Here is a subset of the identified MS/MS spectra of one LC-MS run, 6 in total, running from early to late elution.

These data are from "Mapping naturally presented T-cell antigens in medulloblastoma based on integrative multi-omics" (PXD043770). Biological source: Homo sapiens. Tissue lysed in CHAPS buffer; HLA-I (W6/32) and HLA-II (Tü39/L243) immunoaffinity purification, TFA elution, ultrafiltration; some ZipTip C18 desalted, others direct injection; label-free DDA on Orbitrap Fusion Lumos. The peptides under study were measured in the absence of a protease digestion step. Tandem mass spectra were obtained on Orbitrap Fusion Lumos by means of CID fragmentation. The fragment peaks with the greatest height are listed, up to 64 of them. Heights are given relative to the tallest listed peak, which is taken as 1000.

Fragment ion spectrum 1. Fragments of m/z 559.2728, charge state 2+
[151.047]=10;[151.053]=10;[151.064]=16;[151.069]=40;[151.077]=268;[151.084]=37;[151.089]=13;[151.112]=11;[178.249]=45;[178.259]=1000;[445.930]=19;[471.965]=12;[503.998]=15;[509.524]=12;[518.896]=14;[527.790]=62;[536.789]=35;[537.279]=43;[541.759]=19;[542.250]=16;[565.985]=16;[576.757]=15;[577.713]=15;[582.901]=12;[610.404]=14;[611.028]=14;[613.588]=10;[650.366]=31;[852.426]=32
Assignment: QHSDIAQRY [strong]
PTMs: none; Theoretical neutral mass: 1116.5312 Da; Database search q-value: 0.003; Protein: Endoplasmic reticulum resident protein 44 (ERP44, Q9BS26); Order taken from the database: Q1-H2, S3-D4, A6-Y9
Peak assignments: y4 = 537.279, y5 = 650.366, y7 = 852.426

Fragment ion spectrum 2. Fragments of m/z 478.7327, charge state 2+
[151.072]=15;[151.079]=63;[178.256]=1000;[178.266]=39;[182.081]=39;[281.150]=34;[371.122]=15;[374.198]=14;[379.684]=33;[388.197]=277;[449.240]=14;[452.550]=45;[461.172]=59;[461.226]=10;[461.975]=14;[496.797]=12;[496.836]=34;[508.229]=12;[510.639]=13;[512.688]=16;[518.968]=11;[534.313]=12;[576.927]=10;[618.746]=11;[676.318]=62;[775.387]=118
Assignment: AHQGNPAVY [strong]
PTMs: none; Theoretical neutral mass: 955.4512 Da; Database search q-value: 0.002; Protein: Nuclear receptor coactivator 3 (NCOA3, Q9Y6Q9); Order taken from the database: A1-N5, P6-A7
Peak assignments: y1 = 182.081, y2 = 281.150, b8-NH3++ = 379.684, b8++ = 388.197, y4 = 449.240, b5 = 508.229, b7 = 676.318, b8 = 775.387

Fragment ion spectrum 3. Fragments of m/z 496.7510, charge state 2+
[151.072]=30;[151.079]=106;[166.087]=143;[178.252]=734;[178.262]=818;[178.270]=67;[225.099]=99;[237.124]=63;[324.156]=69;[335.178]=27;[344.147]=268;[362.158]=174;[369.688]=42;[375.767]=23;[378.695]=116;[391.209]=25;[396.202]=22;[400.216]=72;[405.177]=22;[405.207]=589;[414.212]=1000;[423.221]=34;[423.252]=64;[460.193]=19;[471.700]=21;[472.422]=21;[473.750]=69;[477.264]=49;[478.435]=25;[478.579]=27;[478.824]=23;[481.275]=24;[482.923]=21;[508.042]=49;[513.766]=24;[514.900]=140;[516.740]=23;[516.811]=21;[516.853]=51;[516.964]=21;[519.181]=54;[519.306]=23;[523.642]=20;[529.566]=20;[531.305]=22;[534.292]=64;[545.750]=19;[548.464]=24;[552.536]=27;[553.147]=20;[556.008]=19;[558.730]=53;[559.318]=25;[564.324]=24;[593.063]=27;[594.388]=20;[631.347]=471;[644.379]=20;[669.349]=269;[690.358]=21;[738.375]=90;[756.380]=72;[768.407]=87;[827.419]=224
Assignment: SHHPPISAF [very strong]
PTMs: none; Theoretical neutral mass: 991.4876 Da; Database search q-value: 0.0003; Order taken from the database: S1-H2, P5-I6
Peak assignments: y1 = 166.087, b2 = 225.099, y2 = 237.124, y3 = 324.156, b6++ = 335.178, b3-H2O = 344.147, b3 = 362.158, b7-H2O++ = 369.688, b7++ = 378.695, b8-H2O++ = 405.207, b8++ = 414.212, y5 = 534.292, y6 = 631.347, b6 = 669.349, b7-H2O = 738.375, b7 = 756.380, y7 = 768.407, b8 = 827.419

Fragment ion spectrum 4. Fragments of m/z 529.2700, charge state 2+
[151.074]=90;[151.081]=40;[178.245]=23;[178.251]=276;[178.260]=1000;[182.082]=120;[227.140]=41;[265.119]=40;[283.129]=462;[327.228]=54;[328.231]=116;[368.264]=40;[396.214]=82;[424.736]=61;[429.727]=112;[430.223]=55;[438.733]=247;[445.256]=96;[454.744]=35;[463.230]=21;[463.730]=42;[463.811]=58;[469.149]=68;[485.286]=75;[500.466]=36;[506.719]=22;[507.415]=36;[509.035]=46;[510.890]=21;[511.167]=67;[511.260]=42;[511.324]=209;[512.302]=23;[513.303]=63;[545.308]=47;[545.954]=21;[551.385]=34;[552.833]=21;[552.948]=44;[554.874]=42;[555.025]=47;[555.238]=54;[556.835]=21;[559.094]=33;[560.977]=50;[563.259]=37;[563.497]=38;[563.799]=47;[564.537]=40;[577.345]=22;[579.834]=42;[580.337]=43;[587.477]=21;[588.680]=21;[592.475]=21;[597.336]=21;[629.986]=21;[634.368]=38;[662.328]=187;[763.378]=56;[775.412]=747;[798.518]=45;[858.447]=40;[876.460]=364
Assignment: VHNPDVITY [very strong]
PTMs: none; Theoretical neutral mass: 1056.5240 Da; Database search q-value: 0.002; Protein: Serine protease FAM111A (FAM111A, Q96PZ2); Order taken from the database: V1-D5
Peak assignments: y1 = 182.082, y2-H2O = 265.119, y2 = 283.129, y3 = 396.214, b8-H2O++ = 429.727, b4-H2O = 430.223, b8++ = 438.733, b5 = 563.259, b6 = 662.328, b7 = 775.412, b8-H2O = 858.447, b8 = 876.460

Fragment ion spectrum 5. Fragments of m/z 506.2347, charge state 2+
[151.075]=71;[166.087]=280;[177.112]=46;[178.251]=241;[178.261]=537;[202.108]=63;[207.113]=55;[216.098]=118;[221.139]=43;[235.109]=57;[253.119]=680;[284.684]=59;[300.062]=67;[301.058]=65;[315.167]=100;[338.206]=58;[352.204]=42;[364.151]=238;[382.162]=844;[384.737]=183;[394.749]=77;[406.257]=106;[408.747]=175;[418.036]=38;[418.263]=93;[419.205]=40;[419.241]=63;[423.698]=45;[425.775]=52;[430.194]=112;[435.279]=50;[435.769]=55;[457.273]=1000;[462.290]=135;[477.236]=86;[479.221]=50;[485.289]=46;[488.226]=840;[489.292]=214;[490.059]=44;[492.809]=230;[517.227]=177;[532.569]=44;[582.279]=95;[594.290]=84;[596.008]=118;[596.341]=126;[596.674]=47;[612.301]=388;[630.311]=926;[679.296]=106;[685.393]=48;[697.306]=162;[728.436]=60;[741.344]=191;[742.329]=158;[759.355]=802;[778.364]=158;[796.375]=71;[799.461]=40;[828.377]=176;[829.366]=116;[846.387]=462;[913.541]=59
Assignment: NTVDSIESF [very strong]
PTMs: none; Theoretical neutral mass: 1010.4557 Da; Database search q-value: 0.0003; Protein: WD40 repeat-containing protein SMU1 (SMU1, Q2TAY7); Order taken from the database: N1-T2
Peak assignments: y1 = 166.087, b2 = 216.098, y2-H2O = 235.109, y2 = 253.119, b3 = 315.167, y3-H2O = 364.151, y3 = 382.162, b4 = 430.194, y4-H2O = 477.236, b5 = 517.227, y5 = 582.279, b6-H2O = 612.301, b6 = 630.311, y6-H2O = 679.296, y6 = 697.306, b7-H2O = 741.344, b7-NH3 = 742.329, b7 = 759.355, y7-H2O = 778.364, y7 = 796.375, b8-H2O = 828.377, b8-NH3 = 829.366, b8 = 846.387

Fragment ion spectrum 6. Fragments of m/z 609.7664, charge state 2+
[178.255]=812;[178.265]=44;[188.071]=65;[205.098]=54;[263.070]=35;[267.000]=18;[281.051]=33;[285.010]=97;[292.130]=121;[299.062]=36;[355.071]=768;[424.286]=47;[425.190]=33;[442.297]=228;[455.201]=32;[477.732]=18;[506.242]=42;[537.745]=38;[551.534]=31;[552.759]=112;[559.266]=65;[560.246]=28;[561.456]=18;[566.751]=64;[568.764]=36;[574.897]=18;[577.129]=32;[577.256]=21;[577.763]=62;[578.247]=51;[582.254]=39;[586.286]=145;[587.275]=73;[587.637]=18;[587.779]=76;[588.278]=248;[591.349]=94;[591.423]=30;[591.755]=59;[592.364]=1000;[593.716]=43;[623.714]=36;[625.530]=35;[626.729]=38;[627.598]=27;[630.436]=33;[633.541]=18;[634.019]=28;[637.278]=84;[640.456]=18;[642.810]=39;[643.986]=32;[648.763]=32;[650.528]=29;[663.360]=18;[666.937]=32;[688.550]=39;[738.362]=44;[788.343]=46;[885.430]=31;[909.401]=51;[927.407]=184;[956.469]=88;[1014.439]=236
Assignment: GFPEFWYSW [strong]
PTMs: none; Theoretical neutral mass: 1217.5182 Da; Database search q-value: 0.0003; Protein: Epoxide hydrolase 4 (EPHX4, Q8IUS5); Order taken from the database: G1-F2, P3-E4, F5-Y7
Peak assignments: b2 = 205.098, y2 = 292.130, y5 = 788.343, b7-H2O = 909.401, b7 = 927.407, b8 = 1014.439